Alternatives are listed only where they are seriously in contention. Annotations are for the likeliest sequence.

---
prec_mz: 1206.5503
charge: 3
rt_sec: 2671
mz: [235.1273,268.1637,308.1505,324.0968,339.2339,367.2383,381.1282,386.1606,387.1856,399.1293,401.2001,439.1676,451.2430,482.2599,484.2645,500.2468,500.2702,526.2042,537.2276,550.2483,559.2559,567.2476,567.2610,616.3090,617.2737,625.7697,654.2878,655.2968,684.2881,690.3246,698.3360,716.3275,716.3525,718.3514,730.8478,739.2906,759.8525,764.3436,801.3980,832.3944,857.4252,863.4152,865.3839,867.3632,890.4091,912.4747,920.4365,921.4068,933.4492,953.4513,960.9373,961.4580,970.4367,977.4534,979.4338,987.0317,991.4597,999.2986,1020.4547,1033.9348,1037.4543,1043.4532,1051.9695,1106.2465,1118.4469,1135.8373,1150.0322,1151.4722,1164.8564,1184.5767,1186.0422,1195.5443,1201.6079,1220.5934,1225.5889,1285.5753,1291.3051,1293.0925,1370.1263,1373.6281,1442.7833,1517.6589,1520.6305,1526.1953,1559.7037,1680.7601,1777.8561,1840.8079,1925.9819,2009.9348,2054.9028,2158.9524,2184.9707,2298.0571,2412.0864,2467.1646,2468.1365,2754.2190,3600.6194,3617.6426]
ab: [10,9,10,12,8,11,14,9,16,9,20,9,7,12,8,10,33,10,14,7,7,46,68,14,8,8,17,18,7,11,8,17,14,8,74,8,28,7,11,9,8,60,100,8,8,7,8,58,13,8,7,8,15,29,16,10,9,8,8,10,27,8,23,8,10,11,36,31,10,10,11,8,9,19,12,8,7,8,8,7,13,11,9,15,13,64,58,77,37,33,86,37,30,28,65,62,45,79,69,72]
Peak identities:
- y4, 567.26
- y5, 654.29
- y7, 865.38
- y8, 979.43
- y10, 1151.47
- y11++, 625.77
- y13++, 730.85
- y15, 1680.76
- y16, 1840.81
- y17++, 970.44
- y19, 2184.97
- y20, 2298.06
- y21, 2412.09
- y29++, 1559.70
- b4, 387.19
- b5, 500.27
- b7, 716.35
- b8, 863.42
- b9, 920.44
- b10, 977.45
- b18, 1777.86
- b24, 2467.16
- y10-H2O++, 567.25
- y11-NH3++, 617.27
- b5-H2O, 482.26
- b7-H2O, 698.34
- p, 3617.64
- int GPL, 268.16
- int TDAI, 401.20
Top candidate: VTDAIDTFGGGTANLMNVC(cam)YGPLVN(deam)GNPNSPYC(cam)K - 70%; or VTDAIDTFGGGTANLMNVC(cam)YGPLVNGN(deam)PNSPYC(cam)K - 20%
The doubt is over which residue is modified.
From protein: TonB-dependent receptor (CCNA_02910, A0A0H3CBS1); Position in protein: 749-782; Species: Caulobacter vibrioides

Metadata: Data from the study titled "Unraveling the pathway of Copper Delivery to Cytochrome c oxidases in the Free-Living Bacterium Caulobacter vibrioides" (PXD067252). Organism of origin: Caulobacter vibrioides NA1000. Recorded for this sample: strain: NA1000; material: whole cells. For digestion, trypsin was used. Source instrument: timsTOF Pro.